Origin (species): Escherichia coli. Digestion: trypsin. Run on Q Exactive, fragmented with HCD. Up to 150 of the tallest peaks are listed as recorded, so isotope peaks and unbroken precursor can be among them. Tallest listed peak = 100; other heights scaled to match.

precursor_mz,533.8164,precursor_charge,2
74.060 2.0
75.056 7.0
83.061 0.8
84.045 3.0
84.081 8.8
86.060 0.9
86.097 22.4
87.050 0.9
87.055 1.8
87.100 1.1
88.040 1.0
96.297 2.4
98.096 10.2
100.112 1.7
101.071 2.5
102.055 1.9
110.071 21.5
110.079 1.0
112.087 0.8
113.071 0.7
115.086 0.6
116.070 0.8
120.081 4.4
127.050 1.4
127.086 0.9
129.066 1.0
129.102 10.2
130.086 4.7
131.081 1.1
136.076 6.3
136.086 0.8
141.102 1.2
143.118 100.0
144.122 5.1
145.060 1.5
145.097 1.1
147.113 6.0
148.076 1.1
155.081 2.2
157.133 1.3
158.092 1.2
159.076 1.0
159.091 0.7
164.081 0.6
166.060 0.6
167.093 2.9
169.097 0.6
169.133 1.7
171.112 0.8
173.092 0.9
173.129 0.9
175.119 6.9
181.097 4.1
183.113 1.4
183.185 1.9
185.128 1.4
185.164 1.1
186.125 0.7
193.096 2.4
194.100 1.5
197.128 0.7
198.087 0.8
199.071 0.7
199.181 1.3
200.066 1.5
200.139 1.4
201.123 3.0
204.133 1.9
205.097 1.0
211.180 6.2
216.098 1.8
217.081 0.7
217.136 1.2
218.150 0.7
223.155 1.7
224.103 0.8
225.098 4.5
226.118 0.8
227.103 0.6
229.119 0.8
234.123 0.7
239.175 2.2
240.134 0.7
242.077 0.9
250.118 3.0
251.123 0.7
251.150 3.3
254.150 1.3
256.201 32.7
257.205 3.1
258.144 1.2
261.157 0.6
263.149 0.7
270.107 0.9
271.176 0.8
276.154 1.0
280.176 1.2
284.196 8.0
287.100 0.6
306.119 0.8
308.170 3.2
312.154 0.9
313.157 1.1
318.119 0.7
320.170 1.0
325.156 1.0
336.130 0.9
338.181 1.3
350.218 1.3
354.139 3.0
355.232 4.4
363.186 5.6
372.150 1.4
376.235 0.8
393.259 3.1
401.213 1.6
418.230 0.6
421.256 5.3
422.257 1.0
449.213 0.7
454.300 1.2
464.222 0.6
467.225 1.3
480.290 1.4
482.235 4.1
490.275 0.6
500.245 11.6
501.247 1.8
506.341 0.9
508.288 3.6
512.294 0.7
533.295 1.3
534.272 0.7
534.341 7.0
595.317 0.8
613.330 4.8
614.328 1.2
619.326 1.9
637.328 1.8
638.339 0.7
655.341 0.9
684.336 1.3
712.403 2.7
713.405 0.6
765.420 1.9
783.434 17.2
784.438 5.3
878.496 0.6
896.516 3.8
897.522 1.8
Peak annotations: 147.113 (y1+ +K); 276.154 (y2+ +E); 363.186 (y3+ +S); 500.245 (y4+ +H); 613.330 (y5+ +I); 712.403 (y6+ +V); 783.434 (y7+ +A); 896.516 (y8+ +I); 171.112 (b1+ +(cam)-I); 284.196 (b2+ +I); 355.232 (b3+ +A); 454.300 (b4+ +V); 129.102 (y1-H2O+); 130.086 (y1-NH3+); 258.144 (y2-H2O+); 482.235 (y4-H2O+); 595.317 (y5-H2O+); 765.420 (y7-H2O+); 143.118 (a1+); 256.201 (a2+); 157.133 (IA-CO internal); 185.128 (IA internal); 199.071 (SE-H2O internal); 217.081 (SE internal); 223.155 (IH-CO internal); 225.098 (HS internal); 251.150 (IH internal); 320.170 (IHS-H2O internal); 336.130 (HSE-H2O internal); 338.181 (IHS internal); 350.218 (VIH internal); 354.139 (HSE internal); 421.256 (AVIH internal); 467.225 (IHSE internal); 84.045 (imm(E-H2O)); 84.081 (imm(K-NH3)); 86.097 (imm(L/I)); 102.055 (imm(E)); 110.071 (imm(H)); 87.100 (imm(L/I) M+1); 144.122 (a1+ M+1); 257.205 (a2+ M+1); 422.257 (AVIH internal M+1); 501.247 (y4+ M+1); 614.328 (y5+ M+1); 713.405 (y6+ M+1); 784.438 (y7+ M+1); 897.522 (y8+ M+1)
Match: (cam)-IIAVIHSEK - 90%
Modifications: carbamidomethylation on the N-terminus | Calculated mass: 1065.6182 Da | Intensity explained: 66% | Bond coverage: 8 of 8 | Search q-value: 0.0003 | Precursor neutral mass: 1065.618 Da | Residues the ladder does not order: none